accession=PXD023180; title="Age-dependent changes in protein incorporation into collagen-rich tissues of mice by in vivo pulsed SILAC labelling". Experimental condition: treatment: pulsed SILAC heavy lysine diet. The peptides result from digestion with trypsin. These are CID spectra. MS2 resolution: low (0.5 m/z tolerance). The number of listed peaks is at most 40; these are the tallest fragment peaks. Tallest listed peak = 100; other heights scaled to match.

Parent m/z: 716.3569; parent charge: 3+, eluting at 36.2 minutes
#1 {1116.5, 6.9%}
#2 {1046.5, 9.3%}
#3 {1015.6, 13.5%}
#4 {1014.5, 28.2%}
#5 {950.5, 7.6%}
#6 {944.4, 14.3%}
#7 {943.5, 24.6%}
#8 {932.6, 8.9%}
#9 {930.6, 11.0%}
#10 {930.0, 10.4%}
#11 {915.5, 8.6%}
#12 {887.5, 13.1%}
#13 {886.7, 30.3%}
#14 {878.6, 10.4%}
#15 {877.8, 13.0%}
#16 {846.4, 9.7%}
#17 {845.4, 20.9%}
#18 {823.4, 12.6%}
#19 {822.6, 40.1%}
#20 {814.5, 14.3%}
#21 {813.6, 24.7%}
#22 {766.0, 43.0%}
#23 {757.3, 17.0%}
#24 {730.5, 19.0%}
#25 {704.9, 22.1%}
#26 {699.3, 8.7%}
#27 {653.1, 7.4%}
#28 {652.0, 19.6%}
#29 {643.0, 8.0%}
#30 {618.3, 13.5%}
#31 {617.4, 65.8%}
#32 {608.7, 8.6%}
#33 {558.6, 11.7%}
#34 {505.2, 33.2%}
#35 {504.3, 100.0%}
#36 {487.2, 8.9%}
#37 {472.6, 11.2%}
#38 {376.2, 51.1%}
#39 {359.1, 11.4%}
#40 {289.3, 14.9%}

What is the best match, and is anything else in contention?
TEELNKEVASNSDLIQSNR (0.99)

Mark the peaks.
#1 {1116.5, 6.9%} y10-NH3
#2 {1046.5, 9.3%} y9
#3 {1015.6, 13.5%} b9 13C
#4 {1014.5, 28.2%} b9
#5 {950.5, 7.6%} n/a
#6 {944.4, 14.3%} b8 13C
#7 {943.5, 24.6%} b8
#8 {932.6, 8.9%} y8
#9 {930.6, 11.0%} n/a
#10 {930.0, 10.4%} b17(2+)
#11 {915.5, 8.6%} y8-NH3 or a8
#12 {887.5, 13.1%} n/a
#13 {886.7, 30.3%} b16(2+)
#14 {878.6, 10.4%} n/a
#15 {877.8, 13.0%} n/a
#16 {846.4, 9.7%} y7 13C
#17 {845.4, 20.9%} y7
#18 {823.4, 12.6%} n/a
#19 {822.6, 40.1%} b15(2+)
#20 {814.5, 14.3%} n/a
#21 {813.6, 24.7%} b15-H2O(2+)
#22 {766.0, 43.0%} b14(2+)
#23 {757.3, 17.0%} n/a
#24 {730.5, 19.0%} y6
#25 {704.9, 22.1%} n/a
#26 {699.3, 8.7%} n/a
#27 {653.1, 7.4%} n/a
#28 {652.0, 19.6%} b12(2+)
#29 {643.0, 8.0%} b12-H2O(2+)
#30 {618.3, 13.5%} y5 13C
#31 {617.4, 65.8%} y5
#32 {608.7, 8.6%} b11(2+)
#33 {558.6, 11.7%} n/a
#34 {505.2, 33.2%} y4 13C
#35 {504.3, 100.0%} y4
#36 {487.2, 8.9%} y4-NH3
#37 {472.6, 11.2%} n/a
#38 {376.2, 51.1%} y3
#39 {359.1, 11.4%} n/a
#40 {289.3, 14.9%} y2

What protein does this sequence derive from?
Keratin, type I cytoskeletal 16 (Krt16, Q9Z2K1), residues 308 to 326 (not unique: other genes encoding it, 1).

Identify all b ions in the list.
b8, b9, b11, b12, b14, b15, b16 and b17.

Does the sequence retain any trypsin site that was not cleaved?
The enzyme failed to cut after K6, giving a count of 1.